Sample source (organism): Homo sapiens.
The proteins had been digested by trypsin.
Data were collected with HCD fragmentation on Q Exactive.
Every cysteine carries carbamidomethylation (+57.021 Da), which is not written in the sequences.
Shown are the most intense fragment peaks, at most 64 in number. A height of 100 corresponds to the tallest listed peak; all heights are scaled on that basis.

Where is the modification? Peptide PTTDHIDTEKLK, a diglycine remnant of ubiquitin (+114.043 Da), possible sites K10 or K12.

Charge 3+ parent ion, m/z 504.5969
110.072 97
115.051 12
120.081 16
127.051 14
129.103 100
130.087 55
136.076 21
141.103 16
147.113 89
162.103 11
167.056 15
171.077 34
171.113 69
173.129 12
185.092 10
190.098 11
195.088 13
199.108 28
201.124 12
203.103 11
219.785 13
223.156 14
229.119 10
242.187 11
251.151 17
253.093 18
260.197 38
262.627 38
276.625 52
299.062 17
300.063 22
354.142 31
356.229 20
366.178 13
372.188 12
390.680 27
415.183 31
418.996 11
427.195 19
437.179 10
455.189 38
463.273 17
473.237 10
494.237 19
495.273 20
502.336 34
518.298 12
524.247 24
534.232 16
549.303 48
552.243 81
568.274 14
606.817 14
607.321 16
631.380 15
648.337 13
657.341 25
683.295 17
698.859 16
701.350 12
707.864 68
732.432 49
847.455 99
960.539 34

Supporting ion data: y1 at 147.113 and y2 at 260.197. Fit: K10, not K12. The modification sits at K10, so the peptide is PTTDHIDTEK[GG]LK.

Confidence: 99%
Identified fragments:
mz,ion
129.10,y1-H2O
847.46,y6
110.07,immonium H
147.11,y1
552.24,b5
171.11,a2
707.86,y11 2+
130.09,y1-NH3
276.63,b5 2+
732.43,y5
549.30,y8 2+
260.20,y2
455.19,internal TTDH
960.54,y7
502.34,y3
415.18,b4
354.14,internal TDH
199.11,b2
390.68,b7 2+
657.34,y10 2+
524.25,a5
356.23,internal K[GG]L
253.09,internal DH
251.15,internal HI
534.23,b5-H2O
607.32,y9 2+ isotope
698.86,y11-H2O 2+
631.38,y4
606.82,y9 2+
223.16,internal HI-CO
648.34,y10-H2O 2+
366.18,internal DHI
201.12,internal ID-CO
372.19,internal EK[GG]
242.19,y2-H2O
203.10,internal TT
229.12,internal ID
473.24,internal TEK[GG]
185.09,internal TT-H2O